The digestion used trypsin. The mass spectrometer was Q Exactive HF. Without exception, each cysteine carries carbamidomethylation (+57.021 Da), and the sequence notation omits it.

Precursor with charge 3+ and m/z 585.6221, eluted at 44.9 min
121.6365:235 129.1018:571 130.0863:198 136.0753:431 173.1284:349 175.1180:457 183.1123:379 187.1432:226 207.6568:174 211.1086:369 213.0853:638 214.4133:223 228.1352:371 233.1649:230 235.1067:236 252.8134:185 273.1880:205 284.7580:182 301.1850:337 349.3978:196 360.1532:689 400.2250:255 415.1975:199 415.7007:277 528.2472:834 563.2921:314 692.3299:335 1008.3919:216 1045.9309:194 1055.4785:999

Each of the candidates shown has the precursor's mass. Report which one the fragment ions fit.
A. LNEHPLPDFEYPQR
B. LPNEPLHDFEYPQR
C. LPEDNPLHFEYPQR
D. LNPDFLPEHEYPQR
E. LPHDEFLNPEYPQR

D fits best.

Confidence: very strong
Marked peaks:
- 175.1180: y1
- 400.2250: y3
- 563.2921: y4
- 692.3299: y5
- 415.1975: y6^2
- 1055.4785: y8
- 528.2472: y8^2
- 228.1352: b2
- 211.1086: b2-NH3
- 213.0853: int. PD
- 360.1532: int. PDF
- 136.0753: immonium Y